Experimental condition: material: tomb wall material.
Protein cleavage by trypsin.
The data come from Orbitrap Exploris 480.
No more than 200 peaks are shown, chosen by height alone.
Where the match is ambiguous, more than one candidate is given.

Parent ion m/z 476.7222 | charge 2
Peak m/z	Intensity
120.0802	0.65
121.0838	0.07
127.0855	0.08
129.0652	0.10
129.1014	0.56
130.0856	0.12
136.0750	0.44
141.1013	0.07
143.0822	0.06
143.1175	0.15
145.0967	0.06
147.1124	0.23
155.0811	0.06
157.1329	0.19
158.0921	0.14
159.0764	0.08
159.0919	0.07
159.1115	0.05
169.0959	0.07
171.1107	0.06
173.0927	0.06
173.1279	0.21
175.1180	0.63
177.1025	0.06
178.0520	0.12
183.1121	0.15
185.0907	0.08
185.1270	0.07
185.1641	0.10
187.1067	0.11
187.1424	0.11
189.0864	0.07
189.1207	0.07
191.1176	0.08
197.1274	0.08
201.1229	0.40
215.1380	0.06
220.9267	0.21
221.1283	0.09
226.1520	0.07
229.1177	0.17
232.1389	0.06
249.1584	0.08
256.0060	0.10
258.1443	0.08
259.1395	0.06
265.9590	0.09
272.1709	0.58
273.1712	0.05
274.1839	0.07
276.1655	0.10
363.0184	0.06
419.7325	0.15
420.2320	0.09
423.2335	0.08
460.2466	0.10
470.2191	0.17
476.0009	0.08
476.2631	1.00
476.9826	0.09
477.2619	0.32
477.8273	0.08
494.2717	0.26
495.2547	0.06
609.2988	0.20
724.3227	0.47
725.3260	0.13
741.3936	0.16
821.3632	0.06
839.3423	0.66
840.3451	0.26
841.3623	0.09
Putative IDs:
1. LDDDAFTR: almost certain
Elemental formula: C40H61N11O16; Theoretical neutral mass: 951.4298 Da; Bond coverage: 7 of 7; Neutral mass: 951.430 Da; Order taken from the database: none
Annotated peaks:
120.0802,immonium F
121.0838,immonium F iso1
158.0921,y1-NH3
175.1180,y1
201.1229,a2
229.1177,b2
259.1395,y2-NH3
276.1655,y2
423.2335,y3
476.2631,y4-H2O
477.2619,y4-H2O iso1
494.2717,y4
609.2988,y5
724.3227,y6
725.3260,y6 iso1
839.3423,y7
840.3451,y7 iso1